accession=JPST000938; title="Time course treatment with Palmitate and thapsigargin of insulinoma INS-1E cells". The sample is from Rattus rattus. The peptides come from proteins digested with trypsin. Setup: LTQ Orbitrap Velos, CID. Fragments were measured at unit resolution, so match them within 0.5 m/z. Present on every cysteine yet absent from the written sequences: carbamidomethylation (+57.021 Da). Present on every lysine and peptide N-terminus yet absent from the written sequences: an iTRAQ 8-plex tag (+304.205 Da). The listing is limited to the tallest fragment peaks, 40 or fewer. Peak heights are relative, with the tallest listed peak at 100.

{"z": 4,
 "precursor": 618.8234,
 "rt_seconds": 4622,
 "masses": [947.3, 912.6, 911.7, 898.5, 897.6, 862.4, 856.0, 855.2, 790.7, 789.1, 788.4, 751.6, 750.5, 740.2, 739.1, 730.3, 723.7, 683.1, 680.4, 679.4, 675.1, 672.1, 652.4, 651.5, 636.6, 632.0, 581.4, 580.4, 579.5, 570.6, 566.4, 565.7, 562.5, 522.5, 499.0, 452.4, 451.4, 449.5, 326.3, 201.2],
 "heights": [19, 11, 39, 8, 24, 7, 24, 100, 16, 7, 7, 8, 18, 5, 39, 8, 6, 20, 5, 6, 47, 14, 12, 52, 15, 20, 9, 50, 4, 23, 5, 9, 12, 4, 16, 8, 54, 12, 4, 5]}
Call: STGEAFVQFASQEIAEK plus a sodium ion in place of a proton (+21.982 Da), site not determined
Confidence: good, 90%
Observed mass: 2471.264 Da
Fragment ions: 451.4 = y1 | 580.4 = y2 | 651.5 = y3 | 326.3 = y3++ | 675.1 = y9++ | 739.1 = y10++ | 788.4 = y11++ | 862.4 = y12++ | 679.4 = b4 | 750.5 = b5 | 499.0 = b7++ | 636.6 = b9++ | 672.1 = b10++ | 855.2 = b13++ | 911.7 = b14++ | 947.3 = b15++ | 562.5 = y2-H2O | 449.5 = b6++ or y5-H2O++ | 897.6 = b6 or y13++ | 452.4 = y1 M+1 | 581.4 = y2 M+1 | 652.4 = y3 M+1 | 751.6 = b5 M+1